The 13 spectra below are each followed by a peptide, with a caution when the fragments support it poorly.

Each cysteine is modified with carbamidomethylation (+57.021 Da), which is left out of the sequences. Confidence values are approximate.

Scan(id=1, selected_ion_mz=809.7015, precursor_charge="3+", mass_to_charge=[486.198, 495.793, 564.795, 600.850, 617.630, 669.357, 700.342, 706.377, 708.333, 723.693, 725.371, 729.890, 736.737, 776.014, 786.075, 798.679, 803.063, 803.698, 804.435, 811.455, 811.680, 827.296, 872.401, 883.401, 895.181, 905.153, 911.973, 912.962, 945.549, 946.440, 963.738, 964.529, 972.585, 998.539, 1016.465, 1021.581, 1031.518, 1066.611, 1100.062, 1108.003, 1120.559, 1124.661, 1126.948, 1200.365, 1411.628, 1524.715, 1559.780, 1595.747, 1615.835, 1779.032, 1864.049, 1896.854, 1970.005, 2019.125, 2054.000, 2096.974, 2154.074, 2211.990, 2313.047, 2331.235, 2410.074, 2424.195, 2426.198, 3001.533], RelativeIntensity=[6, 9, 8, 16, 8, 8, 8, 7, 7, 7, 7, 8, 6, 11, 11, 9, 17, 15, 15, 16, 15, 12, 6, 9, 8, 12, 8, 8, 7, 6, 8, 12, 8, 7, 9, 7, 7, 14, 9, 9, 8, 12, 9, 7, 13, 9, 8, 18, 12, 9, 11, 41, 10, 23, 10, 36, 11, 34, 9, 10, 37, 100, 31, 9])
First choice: NTDSLDWALYDHLM(ox)DFLADR
Match probability: 70%
Other contenders: none
Fragment ions: y7 (883.401), y11 (1411.628), y12 (1524.715), y13 (1595.747), y15 (1896.854), y17 (2096.974), y18 (2211.990), y19 (2313.047), b9 (1016.465), precursor-H2O³⁺ (803.698)

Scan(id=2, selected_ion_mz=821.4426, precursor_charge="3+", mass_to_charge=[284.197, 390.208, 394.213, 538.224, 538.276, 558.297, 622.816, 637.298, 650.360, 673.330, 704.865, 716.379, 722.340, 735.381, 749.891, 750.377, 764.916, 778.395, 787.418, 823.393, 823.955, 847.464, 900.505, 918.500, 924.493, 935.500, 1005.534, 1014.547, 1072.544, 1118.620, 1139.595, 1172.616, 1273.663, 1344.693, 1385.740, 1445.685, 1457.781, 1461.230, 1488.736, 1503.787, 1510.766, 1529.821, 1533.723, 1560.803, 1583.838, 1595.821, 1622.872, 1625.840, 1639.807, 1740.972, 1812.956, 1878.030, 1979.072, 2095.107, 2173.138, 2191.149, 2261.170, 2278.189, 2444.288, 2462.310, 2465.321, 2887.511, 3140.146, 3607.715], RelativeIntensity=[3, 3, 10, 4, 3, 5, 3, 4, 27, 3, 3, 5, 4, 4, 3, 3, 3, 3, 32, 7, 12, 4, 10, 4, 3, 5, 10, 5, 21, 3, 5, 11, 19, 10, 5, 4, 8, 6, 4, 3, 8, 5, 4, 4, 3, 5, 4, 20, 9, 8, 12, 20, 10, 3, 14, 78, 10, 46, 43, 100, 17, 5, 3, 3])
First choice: ALSPDTHVLALATGTNIHLFNTR
Match probability: 99%
Other contenders: none
Formula: C109H176N32O33
Monoisotopic mass: 2461.3078 Da
Precursor mass error: -0.7 ppm
Explained intensity: 65%
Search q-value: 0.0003
Fragment ions: y3 (390.208), y5 (650.360), y6 (787.418), y6²⁺ (394.213), y7 (900.505), y8 (1014.547), y9²⁺ (558.297), y10 (1172.616), y11 (1273.663), y12 (1344.693), y13 (1457.781), y14²⁺ (764.916), y16 (1740.972), y17 (1878.030), y18 (1979.072), y20 (2191.149), y21 (2278.189), y21²⁺ (1139.595), b7 (722.340), b10 (1005.534), b11 (1118.620), b18 (1812.956), y20-H2O (2173.138), y21-NH3 (2261.170), precursor (2462.310), int VLA (284.197)

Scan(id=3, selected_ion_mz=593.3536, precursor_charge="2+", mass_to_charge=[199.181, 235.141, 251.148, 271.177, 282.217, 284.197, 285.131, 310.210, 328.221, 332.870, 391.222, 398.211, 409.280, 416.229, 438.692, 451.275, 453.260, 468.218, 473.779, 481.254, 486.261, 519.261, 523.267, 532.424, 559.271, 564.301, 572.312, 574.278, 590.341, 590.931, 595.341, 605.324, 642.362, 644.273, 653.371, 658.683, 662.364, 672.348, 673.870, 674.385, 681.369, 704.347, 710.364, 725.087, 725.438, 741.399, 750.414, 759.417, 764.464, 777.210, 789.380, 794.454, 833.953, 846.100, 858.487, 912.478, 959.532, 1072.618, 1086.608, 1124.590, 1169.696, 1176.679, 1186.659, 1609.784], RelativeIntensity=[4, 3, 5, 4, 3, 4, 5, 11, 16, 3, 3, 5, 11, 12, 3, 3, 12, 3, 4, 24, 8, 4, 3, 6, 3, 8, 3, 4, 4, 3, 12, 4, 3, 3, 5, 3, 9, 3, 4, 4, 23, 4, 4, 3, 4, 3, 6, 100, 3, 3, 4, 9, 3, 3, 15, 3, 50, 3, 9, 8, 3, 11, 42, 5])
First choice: IITVPVFHLF
Match probability: 99%
Other contenders: none
Formula: C61H92N12O12
Monoisotopic mass: 1184.6958 Da
Precursor mass error: -2.6 ppm
Explained intensity: 47%
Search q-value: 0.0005
Fragment ions: y3 (416.229), y5 (662.364), y6 (759.417), y7 (858.487), y8 (959.532), y9 (1072.618), b3 (328.221), b3-H2O (310.210), b4-H2O (409.280), a2 (199.181), int HL (251.148), int PVFH (481.254)

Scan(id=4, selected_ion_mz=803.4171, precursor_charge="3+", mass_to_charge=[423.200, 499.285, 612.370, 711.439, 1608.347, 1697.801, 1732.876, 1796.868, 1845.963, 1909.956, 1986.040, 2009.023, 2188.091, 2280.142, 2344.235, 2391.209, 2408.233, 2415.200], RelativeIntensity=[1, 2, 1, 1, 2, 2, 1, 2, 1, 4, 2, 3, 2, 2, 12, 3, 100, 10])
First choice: KGDVVIVLTGWRPGSGFTN(deam)TM(ox)R
Match probability: 80%
Other contenders: none
Fragment ions: y3 (423.200), y15 (1697.801), y16 (1796.868), y17 (1909.956), y18 (2009.023), y21 (2280.142), b5 (499.285), b6 (612.370), b7 (711.439), b19 (1986.040), y16-CH4SO (1732.876), y17-CH4SO (1845.963), precursor (2408.233)

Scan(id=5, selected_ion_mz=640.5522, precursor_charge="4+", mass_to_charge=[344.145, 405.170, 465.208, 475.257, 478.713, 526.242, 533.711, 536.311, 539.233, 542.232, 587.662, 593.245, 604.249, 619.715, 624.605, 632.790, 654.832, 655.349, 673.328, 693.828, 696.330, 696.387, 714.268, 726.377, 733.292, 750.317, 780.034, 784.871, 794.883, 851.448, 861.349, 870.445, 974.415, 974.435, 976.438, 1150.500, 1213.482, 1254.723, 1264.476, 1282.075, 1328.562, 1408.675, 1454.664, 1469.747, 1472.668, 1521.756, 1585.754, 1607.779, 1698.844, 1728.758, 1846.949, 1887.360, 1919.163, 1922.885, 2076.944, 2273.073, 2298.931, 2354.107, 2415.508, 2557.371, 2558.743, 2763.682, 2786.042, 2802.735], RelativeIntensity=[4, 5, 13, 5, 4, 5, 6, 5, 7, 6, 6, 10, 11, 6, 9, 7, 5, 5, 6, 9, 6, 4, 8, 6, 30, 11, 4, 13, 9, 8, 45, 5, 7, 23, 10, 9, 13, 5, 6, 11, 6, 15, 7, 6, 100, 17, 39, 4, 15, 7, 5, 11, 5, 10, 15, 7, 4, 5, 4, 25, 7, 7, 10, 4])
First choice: GFDHFEQLLSGAHWM(ox)DQHFLK
Match probability: 85%
Other contenders: none
Formula: C118H163N31O32S
Monoisotopic mass: 2558.1801 Da
Precursor mass error: -0.2 ppm
Explained intensity: 49%
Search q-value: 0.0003
Fragment ions: y12 (1472.668), y13 (1585.754), y14 (1698.844), b5 (604.249), b6 (733.292), b7 (861.349), b8 (974.435), b19²⁺ (1150.500), y5-NH3 (655.349), y7-CH4SO (870.445), y12-CH4SO (1408.675), y12-H2O (1454.664), y13-CH4SO (1521.756), y13-NH3²⁺ (784.871), b8-H2O²⁺ (478.713), int HFEQ (542.232)

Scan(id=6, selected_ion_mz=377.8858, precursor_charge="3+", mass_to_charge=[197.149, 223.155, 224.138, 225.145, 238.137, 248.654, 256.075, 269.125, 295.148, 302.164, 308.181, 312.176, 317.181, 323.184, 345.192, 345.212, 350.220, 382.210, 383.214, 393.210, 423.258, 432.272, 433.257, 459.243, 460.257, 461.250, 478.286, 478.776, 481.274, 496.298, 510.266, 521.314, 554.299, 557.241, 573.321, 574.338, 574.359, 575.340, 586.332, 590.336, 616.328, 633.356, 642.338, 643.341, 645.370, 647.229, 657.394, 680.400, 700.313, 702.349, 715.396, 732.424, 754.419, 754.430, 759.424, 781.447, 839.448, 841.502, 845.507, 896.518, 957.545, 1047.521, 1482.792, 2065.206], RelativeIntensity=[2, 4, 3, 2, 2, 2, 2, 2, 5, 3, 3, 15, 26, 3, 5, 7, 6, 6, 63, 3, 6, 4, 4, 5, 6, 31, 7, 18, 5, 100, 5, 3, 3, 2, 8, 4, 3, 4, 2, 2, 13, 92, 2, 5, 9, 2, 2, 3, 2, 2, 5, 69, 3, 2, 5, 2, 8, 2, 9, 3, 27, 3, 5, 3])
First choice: GTQLVHLAHR
Match probability: 99%
Other contenders: none
Formula: C49H82N18O13
Monoisotopic mass: 1130.6309 Da
Precursor mass error: +4.1 ppm
Explained intensity: 68%
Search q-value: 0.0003
Fragment ions: y2 (312.176), y3 (383.214), y4 (496.298), y4²⁺ (248.654), y5 (633.356), y5²⁺ (317.181), y6 (732.424), y7 (845.507), y7²⁺ (423.258), y2-NH3 (295.148), y4-H2O (478.286), y5-NH3 (616.328), y6-NH3 (715.396), y8-NH3²⁺ (478.776), b3-H2O (269.125), b4-H2O (382.210), b5-H2O (481.274), int LVH (350.220), int HLAH (459.243)

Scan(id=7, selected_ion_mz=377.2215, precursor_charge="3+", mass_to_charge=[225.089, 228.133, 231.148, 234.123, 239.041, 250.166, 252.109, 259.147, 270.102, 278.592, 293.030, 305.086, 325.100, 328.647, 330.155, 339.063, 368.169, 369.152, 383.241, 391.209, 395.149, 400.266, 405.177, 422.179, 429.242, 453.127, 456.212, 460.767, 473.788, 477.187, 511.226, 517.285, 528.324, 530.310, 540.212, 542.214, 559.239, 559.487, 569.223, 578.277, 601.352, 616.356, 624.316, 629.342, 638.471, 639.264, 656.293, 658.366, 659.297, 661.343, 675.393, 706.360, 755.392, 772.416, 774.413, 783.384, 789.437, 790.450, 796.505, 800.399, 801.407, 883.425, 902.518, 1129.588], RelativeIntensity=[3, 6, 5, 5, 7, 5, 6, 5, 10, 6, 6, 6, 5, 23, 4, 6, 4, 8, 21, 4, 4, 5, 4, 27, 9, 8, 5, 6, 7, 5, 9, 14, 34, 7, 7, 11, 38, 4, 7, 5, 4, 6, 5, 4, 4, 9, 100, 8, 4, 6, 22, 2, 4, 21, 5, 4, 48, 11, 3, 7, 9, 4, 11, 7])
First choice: AGVINFQRPK
Match probability: 99%
Other contenders: none
Formula: C51H84N16O13
Monoisotopic mass: 1128.6404 Da
Precursor mass error: +2.0 ppm
Explained intensity: 23%
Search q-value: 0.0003
Fragment ions: y3 (400.266), y4 (528.324), y5 (675.393), y6 (789.437), y7 (902.518), b3 (228.133), y3-NH3 (383.241), y5-NH3 (658.366)

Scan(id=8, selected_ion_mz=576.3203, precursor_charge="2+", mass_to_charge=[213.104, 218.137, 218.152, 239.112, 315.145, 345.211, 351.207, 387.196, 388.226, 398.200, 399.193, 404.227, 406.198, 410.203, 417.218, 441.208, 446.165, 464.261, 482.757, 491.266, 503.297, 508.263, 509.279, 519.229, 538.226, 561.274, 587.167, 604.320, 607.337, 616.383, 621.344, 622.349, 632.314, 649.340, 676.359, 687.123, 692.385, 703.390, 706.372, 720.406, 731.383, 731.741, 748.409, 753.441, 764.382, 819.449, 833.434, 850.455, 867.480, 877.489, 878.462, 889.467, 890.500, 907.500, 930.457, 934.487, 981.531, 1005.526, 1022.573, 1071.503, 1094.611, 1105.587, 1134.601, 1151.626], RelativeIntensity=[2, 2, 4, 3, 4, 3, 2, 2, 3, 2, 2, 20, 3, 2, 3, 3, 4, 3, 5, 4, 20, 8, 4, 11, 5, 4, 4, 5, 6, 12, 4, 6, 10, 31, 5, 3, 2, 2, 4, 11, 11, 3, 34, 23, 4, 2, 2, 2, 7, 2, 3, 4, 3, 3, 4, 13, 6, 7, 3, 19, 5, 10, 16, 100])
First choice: GLNNHLVWAK
Match probability: 99%
Other contenders: none
Formula: C53H82N16O13
Monoisotopic mass: 1150.6247 Da
Precursor mass error: +1.1 ppm
Explained intensity: 64%
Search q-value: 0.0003
Fragment ions: y2 (218.152), y3 (404.227), y4 (503.297), y5 (616.383), y6 (753.441), y7 (867.480), y8 (981.531), y8²⁺ (491.266), y9 (1094.611), b6 (649.340), b7 (748.409), b8 (934.487), b9 (1005.526), y7-NH3 (850.455), y8-NH3²⁺ (482.757), b5-NH3 (519.229), b6-NH3 (632.314), b7-NH3 (731.383), a6 (621.344), precursor (1151.626), int NHLV (464.261)

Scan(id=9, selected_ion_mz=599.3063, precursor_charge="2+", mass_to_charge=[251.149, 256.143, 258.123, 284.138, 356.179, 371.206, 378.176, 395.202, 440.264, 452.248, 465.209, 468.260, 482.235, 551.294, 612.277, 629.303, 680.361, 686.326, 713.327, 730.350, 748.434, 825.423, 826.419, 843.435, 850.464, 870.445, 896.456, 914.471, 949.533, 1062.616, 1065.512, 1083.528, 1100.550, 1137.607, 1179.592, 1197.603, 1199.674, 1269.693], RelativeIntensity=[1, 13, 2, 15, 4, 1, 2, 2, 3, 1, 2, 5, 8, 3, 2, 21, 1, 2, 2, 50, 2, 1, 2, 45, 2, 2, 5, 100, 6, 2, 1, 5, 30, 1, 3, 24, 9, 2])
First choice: PWALTFSYGR
Match probability: 99%
Other contenders: none
Formula: C58H80N14O14
Monoisotopic mass: 1196.5978 Da
Precursor mass error: +0.2 ppm
Explained intensity: 89%
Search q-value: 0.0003
Fragment ions: y3 (395.202), y4 (482.235), y5 (629.303), y6 (730.350), y7 (843.435), y8 (914.471), y9 (1100.550), b2 (284.138), b4 (468.260), y3-NH3 (378.176), y4-NH3 (465.209), y5-NH3 (612.277), y6-NH3 (713.327), y7-H2O (825.423), y8-H2O (896.456), y9-NH3 (1083.528), b5-H2O (551.294), a2 (256.143), a4 (440.264), precursor (1197.603), int WA (258.123), int WAL (371.206)

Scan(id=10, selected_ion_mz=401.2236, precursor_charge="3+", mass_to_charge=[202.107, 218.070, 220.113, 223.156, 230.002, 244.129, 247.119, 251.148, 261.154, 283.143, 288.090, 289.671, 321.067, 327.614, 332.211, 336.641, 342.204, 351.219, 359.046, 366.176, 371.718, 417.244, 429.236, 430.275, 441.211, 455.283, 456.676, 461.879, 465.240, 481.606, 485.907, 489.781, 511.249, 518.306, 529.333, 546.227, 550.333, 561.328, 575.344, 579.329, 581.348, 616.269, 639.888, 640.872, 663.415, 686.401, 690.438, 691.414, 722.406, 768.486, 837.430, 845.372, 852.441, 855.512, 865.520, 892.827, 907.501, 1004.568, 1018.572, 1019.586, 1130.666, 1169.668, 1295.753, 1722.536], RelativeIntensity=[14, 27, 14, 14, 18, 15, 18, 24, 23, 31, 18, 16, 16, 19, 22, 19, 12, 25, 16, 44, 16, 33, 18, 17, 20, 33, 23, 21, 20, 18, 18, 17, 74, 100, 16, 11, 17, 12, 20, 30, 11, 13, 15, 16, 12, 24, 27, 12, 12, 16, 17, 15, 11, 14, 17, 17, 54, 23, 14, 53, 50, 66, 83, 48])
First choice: LVHLDLSYNK
Match probability: 50%
Other contenders: none
Fragment ions: y2 (261.154), y4 (511.249), y7 (852.441), b5²⁺ (289.671), b6 (691.414), y2-NH3 (244.129), y4-H2O²⁺ (247.119), b3-H2O (332.211), a6 (663.415)

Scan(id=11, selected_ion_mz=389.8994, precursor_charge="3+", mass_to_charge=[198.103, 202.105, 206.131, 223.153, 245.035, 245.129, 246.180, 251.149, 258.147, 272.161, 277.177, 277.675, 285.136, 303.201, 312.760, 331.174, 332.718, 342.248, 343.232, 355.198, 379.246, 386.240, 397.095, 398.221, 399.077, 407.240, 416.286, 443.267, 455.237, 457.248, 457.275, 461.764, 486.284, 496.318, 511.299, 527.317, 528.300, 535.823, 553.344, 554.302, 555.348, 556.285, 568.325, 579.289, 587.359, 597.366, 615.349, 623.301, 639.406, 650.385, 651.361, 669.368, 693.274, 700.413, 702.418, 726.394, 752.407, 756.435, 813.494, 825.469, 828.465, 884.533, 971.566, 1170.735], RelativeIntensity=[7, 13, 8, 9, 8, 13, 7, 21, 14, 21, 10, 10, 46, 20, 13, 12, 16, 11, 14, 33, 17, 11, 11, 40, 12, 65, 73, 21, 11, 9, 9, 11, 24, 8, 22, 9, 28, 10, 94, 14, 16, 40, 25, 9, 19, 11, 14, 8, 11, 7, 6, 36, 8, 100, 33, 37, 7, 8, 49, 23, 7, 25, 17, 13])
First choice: PVSALFHIGVK
Match probability: 99%
Other contenders: none
Formula: C56H90N14O13
Monoisotopic mass: 1166.6812 Da
Precursor mass error: -4.1 ppm
Explained intensity: 50%
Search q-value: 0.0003
Fragment ions: y2 (246.180), y3 (303.201), y4 (416.286), y5 (553.344), y5²⁺ (277.177), y6 (700.413), y7 (813.494), y8 (884.533), y9 (971.566), y9²⁺ (486.284), y10²⁺ (535.823), b4 (355.198), b6 (615.349), b7 (752.407), b9²⁺ (461.764), b10²⁺ (511.299), y10-NH3²⁺ (527.317), int SAL (272.161), int LFH (398.221), int HIGV (407.240), int FHIG (455.237)

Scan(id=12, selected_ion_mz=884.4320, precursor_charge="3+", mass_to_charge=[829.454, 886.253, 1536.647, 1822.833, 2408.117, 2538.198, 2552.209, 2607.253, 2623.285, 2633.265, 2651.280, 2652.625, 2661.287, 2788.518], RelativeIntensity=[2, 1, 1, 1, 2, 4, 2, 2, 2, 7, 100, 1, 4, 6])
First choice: not identified

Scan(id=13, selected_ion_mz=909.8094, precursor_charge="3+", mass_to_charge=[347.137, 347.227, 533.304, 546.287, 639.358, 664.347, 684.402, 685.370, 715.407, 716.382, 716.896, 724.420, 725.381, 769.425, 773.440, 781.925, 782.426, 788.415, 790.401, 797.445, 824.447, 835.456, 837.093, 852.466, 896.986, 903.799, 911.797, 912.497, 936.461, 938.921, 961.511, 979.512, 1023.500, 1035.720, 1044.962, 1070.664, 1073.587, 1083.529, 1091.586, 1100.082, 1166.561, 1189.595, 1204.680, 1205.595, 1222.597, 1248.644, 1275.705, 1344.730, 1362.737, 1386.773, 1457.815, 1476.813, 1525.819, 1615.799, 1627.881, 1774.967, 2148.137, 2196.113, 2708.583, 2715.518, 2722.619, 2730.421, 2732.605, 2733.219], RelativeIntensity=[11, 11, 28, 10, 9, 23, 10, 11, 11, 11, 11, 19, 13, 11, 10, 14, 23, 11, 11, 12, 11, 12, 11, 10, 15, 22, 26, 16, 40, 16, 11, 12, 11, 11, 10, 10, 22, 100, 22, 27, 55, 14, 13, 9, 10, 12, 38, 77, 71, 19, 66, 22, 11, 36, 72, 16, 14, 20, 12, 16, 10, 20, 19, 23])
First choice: unassigned

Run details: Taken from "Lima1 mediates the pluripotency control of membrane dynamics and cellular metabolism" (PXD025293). The sample analysed here came from Mus musculus. The protein sample was treated with trypsin for digestion. These spectra were measured on timsTOF Pro. These are deconvoluted peaks, so an ion of higher charge, the precursor included, can appear at its 1+ m/z.